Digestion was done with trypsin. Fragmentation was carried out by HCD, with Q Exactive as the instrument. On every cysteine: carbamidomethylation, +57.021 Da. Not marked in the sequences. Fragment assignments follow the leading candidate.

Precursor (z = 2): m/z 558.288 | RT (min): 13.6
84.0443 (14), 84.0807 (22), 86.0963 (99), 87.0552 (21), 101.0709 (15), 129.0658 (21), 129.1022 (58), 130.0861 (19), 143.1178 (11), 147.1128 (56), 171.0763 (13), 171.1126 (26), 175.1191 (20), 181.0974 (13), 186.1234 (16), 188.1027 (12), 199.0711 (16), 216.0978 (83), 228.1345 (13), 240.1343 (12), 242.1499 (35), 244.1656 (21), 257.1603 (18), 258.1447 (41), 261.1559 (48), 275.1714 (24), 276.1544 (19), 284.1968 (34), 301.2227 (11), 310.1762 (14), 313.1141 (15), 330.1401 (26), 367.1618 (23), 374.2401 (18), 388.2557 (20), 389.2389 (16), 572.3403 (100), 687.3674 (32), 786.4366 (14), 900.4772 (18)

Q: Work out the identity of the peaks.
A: 147.1128 = y1 | 261.1559 = y2 | 374.2401 = y3 | 572.3403 = y5 | 687.3674 = y6 | 786.4366 = y7 | 900.4772 = y8 | 216.0978 = b2 | 330.1401 = b3 | 129.1022 = y1-H2O | 130.0861 = y1-NH3 | 199.0711 = b2-NH3 | 313.1141 = b3-NH3 | 188.1027 = a2 | 228.1345 = int IN | 84.0807 = imm K-NH3 | 86.0963 = imm L/I | 87.0552 = imm N

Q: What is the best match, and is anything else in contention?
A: TNNVDPTINK
Posterior probability: 99%
Close rivals: none close